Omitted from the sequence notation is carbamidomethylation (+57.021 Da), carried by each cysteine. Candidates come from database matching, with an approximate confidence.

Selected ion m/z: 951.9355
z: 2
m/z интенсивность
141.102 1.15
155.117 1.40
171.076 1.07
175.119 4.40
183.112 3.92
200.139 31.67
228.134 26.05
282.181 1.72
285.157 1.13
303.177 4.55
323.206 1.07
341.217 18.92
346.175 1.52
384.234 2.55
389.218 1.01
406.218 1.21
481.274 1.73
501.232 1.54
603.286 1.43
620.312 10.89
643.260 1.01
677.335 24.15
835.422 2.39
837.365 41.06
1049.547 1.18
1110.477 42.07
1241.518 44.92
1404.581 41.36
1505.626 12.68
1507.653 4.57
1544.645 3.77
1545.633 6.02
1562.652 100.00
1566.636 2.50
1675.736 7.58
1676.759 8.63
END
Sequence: NLIGTYMCICGPGYQR, probability 99%
Elemental formula: C81H127N23O24S3; Matched intensity: 92%; Bond coverage: 11 of 15; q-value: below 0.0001; Source protein: Fibrillin-1 (FBN1, P35555); Residues: 2267-2282; Taxon: Homo sapiens; Neutral mass: 1901.856 Da
Fragment annotation: 175.119 (y1+) | 303.177 (y2+) | 620.312 (y5+) | 677.335 (y6+) | 837.365 (y7+) | 1110.477 (y9+) | 1241.518 (y10+) | 1404.581 (y11+) | 1505.626 (y12+) | 1562.652 (y13+) | 1675.736 (y14+) | 228.134 (b2+) | 341.217 (b3+) | 603.286 (y5-NH3+) | 1544.645 (y13-H2O+) | 1545.633 (y13-NH3+) | 323.206 (b3-H2O+) | 481.274 (b5-H2O+) | 200.139 (a2+)

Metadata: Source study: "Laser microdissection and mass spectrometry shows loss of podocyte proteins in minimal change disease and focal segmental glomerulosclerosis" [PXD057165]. Source species: Homo sapiens. Conditions of this sample: material: kidney glomeruli (laser-microdissected, FFPE biopsy); clinical group: membranous nephropathy. Proteins were digested with trypsin. Acquisition was done on Q Exactive.